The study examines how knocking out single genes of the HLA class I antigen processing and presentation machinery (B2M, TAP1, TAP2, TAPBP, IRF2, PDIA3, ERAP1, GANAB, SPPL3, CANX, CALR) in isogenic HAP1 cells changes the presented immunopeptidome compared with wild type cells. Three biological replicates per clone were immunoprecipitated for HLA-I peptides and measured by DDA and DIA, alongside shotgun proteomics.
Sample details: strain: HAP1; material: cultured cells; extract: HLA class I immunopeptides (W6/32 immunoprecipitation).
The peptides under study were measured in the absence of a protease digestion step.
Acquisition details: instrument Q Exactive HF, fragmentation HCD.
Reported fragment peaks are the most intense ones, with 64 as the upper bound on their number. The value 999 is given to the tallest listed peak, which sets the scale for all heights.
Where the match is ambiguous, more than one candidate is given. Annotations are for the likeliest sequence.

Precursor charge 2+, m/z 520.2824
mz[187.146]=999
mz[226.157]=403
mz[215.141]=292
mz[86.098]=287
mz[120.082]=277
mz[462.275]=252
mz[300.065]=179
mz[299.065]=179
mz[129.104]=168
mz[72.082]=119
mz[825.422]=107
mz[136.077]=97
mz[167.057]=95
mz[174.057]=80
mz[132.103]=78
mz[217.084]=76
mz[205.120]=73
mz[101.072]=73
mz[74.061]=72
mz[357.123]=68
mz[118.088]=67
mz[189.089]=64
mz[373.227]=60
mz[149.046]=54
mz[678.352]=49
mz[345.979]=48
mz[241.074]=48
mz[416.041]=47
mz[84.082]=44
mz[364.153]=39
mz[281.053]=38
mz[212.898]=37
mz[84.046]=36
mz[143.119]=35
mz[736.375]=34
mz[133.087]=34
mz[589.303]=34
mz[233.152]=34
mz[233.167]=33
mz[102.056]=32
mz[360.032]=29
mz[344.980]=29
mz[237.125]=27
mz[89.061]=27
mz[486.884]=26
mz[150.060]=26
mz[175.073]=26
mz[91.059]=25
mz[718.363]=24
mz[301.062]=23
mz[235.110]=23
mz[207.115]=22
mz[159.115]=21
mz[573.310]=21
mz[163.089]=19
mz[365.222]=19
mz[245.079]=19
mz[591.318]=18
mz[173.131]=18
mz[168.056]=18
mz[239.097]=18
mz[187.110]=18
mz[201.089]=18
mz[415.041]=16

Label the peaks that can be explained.
237.125 = y2 +FA, 365.222 = y3 +K, 462.275 = y4 +P, 591.318 = y5 +E, 678.352 = y6 +S, 825.422 = y7 +F, 215.141 = b2 +TL, 573.310 = y5-H2O, 74.061 = a1, 187.146 = a2, 189.089 = int SE-CO, 207.115 = int FS-CO, 217.084 = int SE, 226.157 = int PK, 235.110 = int FS, 364.153 = int FSE, 373.227 = int PKF, 84.046 = immonium E-H2O, 84.082 = immonium K-NH3, 86.098 = immonium L/I, 102.056 = immonium E, 120.082 = immonium F

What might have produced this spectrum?
1. TLFSEPKFA (99%)

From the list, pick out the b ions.
b2.

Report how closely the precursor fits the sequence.
Expected m/z 520.2766; deviation +11.2 ppm.

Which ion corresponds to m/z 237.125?
That's y2 at m/z 237.125, in other words the last 2 residues (FA), charge 1+.